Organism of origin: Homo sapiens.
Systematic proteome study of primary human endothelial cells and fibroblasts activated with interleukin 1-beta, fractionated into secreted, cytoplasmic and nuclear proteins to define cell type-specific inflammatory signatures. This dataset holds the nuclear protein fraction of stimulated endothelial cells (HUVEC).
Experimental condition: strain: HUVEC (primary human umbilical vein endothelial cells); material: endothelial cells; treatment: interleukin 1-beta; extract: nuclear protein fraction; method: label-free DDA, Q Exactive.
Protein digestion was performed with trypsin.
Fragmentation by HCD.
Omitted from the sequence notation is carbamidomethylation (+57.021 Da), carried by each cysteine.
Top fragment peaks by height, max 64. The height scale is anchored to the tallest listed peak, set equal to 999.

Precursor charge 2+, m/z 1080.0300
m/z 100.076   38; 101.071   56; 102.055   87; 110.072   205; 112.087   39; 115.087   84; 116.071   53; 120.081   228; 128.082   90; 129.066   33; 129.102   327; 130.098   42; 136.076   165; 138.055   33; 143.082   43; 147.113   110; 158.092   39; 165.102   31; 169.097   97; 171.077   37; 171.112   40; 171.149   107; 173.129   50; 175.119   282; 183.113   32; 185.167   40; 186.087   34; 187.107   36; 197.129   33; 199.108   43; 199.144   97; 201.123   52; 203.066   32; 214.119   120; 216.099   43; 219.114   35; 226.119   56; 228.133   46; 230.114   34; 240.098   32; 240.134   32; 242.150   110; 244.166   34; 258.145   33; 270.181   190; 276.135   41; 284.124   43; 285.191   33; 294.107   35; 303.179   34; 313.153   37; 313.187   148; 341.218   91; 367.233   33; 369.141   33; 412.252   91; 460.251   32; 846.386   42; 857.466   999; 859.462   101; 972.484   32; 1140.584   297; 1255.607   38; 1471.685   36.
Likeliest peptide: VVAAAFQSEDPADPCALLQR at M+1 [leaning]; VVAAAFQ[Deamidated]SEDPADPCALLQR [doubtful]
The 1 Da shift has two readings: isotope or deamidation.
Measured neutral mass: 2158.045 Da (M+1 peak)
Peaks accounted for (top candidate): imm(Q) at 101.07, imm(E) at 102.06, imm(R-NH3) at 112.09, int. AA-CO at 115.09, imm(F) at 120.08, int. AA at 143.08, y1-NH3 at 158.09, int. PA at 169.10, int. VA at 171.11, a2 at 171.15, y1 at 175.12, b2 at 199.14, int. AAA at 214.12, int. QS at 216.10, int. AF at 219.11, int. LQ at 242.15, b3 at 270.18, int. FQ at 276.14, int. DPA at 284.12, y2 at 303.18, int. VAAA at 313.19, b4 at 341.22, b5 at 412.25, y7 at 857.47, y8 at 972.48, y10 at 1140.58, y11 at 1255.61, y13 at 1471.69